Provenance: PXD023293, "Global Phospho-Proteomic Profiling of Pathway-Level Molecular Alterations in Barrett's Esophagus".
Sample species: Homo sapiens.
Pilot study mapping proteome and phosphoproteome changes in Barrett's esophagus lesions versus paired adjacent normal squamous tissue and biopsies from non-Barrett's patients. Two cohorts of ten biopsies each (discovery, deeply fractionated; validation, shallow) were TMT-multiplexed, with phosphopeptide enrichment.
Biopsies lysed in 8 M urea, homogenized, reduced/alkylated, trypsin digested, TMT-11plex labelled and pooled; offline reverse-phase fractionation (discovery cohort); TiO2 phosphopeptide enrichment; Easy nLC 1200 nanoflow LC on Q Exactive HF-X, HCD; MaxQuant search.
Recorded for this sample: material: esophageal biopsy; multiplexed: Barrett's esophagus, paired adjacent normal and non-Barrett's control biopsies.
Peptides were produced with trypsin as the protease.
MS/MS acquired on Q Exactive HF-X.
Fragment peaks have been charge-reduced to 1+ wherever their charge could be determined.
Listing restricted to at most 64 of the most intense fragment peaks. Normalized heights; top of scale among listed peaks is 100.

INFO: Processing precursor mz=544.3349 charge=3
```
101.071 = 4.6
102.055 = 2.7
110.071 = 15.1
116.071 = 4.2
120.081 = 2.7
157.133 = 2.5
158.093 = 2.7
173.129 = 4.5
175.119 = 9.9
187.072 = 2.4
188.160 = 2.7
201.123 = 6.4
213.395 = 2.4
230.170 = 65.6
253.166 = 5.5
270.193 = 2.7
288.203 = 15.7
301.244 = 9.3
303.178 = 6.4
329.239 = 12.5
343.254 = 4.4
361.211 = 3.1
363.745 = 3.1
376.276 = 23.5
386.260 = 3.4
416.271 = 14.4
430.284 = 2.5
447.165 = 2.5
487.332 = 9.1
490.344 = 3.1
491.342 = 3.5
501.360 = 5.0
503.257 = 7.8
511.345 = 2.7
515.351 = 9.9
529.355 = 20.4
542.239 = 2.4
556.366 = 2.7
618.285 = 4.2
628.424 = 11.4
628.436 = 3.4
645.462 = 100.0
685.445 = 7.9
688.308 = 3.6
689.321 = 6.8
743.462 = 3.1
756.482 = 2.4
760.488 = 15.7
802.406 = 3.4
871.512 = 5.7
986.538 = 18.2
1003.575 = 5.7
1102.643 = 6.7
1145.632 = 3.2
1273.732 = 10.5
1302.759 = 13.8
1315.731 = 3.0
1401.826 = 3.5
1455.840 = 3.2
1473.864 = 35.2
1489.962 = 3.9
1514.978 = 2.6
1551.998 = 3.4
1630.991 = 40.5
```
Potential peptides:
1) (tmt)-VSLVGADDLRK(tmt) (0.99)
Modifications: a TMT 6/10/11-plex tag on the N-terminus and a TMT 6/10/11-plex tag on K11
Calculated mass: 1629.9820 Da
Mass error: +0.6 ppm
Protein match: Protein scribble homolog (SCRIB, Q14160)
Position in protein: 1377-1387
Explained peaks: int. SL-CO (173.129), int. AD (187.072), int. SL (201.123), tag ion (230.170), int. LR (270.193), a1 (301.244), b1 (329.239), y1 (376.276), b2 (416.271), a3 (501.360), b3-H2O (511.345), y2-NH3 (515.351), b3 (529.355), b4 (628.424), y3-NH3 (628.436), y3 (645.462), b5 (685.445), y4-NH3 (743.462), b6 (756.482), y4 (760.488), b7 (871.512), b8 (986.538), y7 (1003.575), y8 (1102.643), y10 (1302.759), prec (1630.991)